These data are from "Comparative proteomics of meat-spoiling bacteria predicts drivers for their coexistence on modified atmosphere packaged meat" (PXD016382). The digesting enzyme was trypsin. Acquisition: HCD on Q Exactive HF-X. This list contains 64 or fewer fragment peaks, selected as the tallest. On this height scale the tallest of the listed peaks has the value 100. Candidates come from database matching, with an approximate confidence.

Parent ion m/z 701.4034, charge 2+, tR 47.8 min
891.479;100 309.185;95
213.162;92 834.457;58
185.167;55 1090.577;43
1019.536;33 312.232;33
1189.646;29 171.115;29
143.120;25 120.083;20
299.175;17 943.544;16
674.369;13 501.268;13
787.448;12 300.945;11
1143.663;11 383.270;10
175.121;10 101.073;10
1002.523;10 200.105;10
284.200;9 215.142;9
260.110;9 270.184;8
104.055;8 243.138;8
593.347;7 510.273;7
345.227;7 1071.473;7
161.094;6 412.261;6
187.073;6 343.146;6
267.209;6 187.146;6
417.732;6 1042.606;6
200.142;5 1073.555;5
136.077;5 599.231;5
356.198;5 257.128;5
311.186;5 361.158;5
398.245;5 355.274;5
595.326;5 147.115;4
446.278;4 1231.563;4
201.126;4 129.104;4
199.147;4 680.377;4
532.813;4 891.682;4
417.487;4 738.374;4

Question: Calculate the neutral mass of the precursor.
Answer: M = (m/z − 1.00728) × 2 = 1400.792 Da.

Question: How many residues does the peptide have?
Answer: It has 14 residues.

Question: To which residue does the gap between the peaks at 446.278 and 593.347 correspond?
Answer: The residue matching the gap of 147.069 is phenylalanine (F), residue mass 147.068.

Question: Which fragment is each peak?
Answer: 891.479 [y9], 213.162 [b2], 834.457 [y8], 185.167 [a2], 1090.577 [y11], 1019.536 [y10], 312.232 [b3], 1189.646 [y12], 171.115 [internal VA], 143.120 [internal VA-CO], 120.083 [immonium F], 299.175 [internal VAQ], 501.268 [y10-H2O++], 383.270 [b4], 175.121 [y1], 101.073 [immonium Q], 200.105 [internal AQ], 270.184 [internal VVA], 593.347 [y5], 510.273 [y10++], 345.227 [y3], 417.732 [y8++], 1073.555 [y11-NH3], 356.198 [internal VAQG], 257.128 [internal AQG], 398.245 [internal VVAQ], 355.274 [a4], 595.326 [y12++], 446.278 [y4], 199.147 [internal VV], 680.377 [y6]

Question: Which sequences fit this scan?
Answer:
  IVVAQGPGSFTGLR - 99%
Probably mixed in: MQTVGVIGTGNIGR/2 at m/z 701.89, with 260.110 [b2], 361.158 [b3], 674.369 [y7], 787.448 [y8], 943.544 [y10], 1042.606 [y11], 1143.663 [y12]